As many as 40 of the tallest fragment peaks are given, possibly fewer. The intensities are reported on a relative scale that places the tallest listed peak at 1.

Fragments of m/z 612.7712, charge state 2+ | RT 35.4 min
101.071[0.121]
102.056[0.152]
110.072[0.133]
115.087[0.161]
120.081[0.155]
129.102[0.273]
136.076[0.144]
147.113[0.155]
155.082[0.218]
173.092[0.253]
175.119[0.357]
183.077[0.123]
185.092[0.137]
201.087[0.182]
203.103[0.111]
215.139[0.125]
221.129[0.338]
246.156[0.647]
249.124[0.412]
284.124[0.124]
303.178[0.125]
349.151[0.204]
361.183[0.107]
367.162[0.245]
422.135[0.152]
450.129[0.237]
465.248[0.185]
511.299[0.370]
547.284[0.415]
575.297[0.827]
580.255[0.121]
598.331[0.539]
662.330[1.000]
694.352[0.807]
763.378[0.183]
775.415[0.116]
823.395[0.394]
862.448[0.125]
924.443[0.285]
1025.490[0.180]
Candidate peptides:
  C(triox)SGPGLSP(ox)GMVR (confidence 30%)
  C(triox)SGPGLSPGM(ox)VR (confidence 10%)
Fragment assignments for the first candidate: y6 at 662.330; y5 at 575.297; y1 at 175.119; b5 at 450.129; y9²⁺ at 465.248; a5 at 422.135; y7 at 775.415

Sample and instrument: The sample is from Mus musculus. Recorded for this sample: strain: T. gondii ME49 expressing GFP and luciferase; material: bone marrow-derived dendritic cells; treatment: Toxoplasma gondii infection; time: 2 h post-infection. Protein cleavage by trypsin. For these measurements the instrument was Q Exactive HF and fragmentation was done by HCD.